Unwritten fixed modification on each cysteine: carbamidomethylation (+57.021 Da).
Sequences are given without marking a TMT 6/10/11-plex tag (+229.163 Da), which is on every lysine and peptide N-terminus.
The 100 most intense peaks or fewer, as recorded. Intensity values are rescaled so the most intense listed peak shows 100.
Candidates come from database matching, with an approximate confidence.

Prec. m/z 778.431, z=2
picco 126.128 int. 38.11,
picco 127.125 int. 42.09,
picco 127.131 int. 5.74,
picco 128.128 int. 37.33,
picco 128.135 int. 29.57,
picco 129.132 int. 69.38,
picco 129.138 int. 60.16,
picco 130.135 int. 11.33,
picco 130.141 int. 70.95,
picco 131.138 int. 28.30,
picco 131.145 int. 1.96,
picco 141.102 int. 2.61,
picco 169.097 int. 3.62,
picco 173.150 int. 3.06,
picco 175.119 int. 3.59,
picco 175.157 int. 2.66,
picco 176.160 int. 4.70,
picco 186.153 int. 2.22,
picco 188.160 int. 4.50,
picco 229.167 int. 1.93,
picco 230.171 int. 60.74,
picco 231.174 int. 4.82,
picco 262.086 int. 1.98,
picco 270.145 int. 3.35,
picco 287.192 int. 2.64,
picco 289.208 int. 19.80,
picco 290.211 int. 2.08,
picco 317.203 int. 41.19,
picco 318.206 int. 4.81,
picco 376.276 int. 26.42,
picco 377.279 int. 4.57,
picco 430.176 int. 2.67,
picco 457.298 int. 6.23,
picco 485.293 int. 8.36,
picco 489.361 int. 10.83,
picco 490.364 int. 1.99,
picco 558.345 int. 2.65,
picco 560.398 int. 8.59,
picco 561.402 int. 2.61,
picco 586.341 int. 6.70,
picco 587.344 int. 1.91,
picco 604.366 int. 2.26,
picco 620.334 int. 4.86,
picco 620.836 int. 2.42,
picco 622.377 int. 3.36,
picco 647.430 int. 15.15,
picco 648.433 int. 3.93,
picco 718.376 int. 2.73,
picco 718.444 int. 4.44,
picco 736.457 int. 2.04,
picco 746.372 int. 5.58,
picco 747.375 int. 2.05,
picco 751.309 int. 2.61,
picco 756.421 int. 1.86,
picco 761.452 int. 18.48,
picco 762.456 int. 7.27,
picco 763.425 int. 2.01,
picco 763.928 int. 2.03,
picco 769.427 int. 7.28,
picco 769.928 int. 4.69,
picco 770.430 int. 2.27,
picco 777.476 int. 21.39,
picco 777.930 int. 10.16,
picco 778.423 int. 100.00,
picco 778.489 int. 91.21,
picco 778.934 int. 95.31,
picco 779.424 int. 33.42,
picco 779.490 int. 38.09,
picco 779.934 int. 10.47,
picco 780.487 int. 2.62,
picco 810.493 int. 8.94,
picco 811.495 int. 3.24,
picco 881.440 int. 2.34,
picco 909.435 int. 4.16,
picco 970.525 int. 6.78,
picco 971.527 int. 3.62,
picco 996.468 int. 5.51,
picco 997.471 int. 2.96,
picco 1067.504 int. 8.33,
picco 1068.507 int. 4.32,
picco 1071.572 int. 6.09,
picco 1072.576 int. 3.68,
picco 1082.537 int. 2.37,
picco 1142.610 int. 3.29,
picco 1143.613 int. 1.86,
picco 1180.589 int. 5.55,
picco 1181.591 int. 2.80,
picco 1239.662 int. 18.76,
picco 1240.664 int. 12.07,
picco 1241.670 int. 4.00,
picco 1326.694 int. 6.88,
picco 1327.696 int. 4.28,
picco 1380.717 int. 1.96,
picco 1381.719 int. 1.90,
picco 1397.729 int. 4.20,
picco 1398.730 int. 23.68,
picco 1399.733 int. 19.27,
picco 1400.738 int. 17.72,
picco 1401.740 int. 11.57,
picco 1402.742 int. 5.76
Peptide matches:
1. SPATCYSAIK [99%]
Molecular formula: C63[13C]8H116N14[15N]2O20S
Calculated mass: 1554.8482 Da
Intensity explained: 75%
Cleavages seen: 9 of 9
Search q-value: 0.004
Taxon: Synechococcus elongatus
Peptide ends: one end was not made by the enzyme
Residues whose order the peaks leave open: none
Peak annotations: 376.28 (y1); 489.36 (y2); 560.40 (y3); 647.43 (y4); 810.49 (y5); 970.53 (y6); 1071.57 (y7); 1142.61 (y8); 1239.66 (y9); 620.33 (y9++); 317.20 (b1); 485.29 (b3); 586.34 (b4); 746.37 (b5); 909.44 (b6); 996.47 (b7); 1067.50 (b8); 1180.59 (b9); 289.21 (a1); 457.30 (a3); 558.35 (a4); 718.38 (a5); 881.44 (a6); 769.43 (parent-H2O++); 778.42 (parent++); 141.10 (int(PA-CO)); 169.10 (int(PA)); 262.09 (int(TC)); 270.15 (int(PAT)); 430.18 (int(PATC)); 230.17 (tag ion); 126.13 (reporter ion); 127.13 (reporter ion); 127.13 (reporter ion); 128.13 (reporter ion); 128.14 (reporter ion); 129.13 (reporter ion); 129.14 (reporter ion); 130.14 (reporter ion); 130.14 (reporter ion); 131.14 (reporter ion); 131.15 (reporter ion); 231.17 (tag ion isotope); 290.21 (a1 isotope); 318.21 (b1 isotope); 377.28 (y1 isotope); 490.36 (y2 isotope); 561.40 (y3 isotope); 587.34 (b4 isotope); 620.84 (y9++ isotope); 648.43 (y4 isotope); 747.38 (b5 isotope); 769.93 (parent-H2O++ isotope); 770.43 (parent-H2O++ 2nd isotope); 778.93 (parent++ isotope); 779.42 (parent++ 2nd isotope); 779.93 (parent++ 3rd isotope); 811.50 (y5 isotope); 971.53 (y6 isotope); 997.47 (b7 isotope); 1068.51 (b8 isotope); 1072.58 (y7 isotope); 1143.61 (y8 isotope); 1181.59 (b9 isotope); 1240.66 (y9 isotope); 1241.67 (y9 2nd isotope)

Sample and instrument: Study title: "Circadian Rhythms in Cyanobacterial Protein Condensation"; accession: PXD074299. In terms of species, the sample is from Synechococcus elongatus PCC 7942 = FACHB-805. Conditions of this sample: strain: PCC 7942; time: dusk; extract: soluble supernatant fraction. The enzyme used for digestion was trypsin. Fragmentation was carried out by HCD, with Orbitrap Fusion Lumos as the instrument.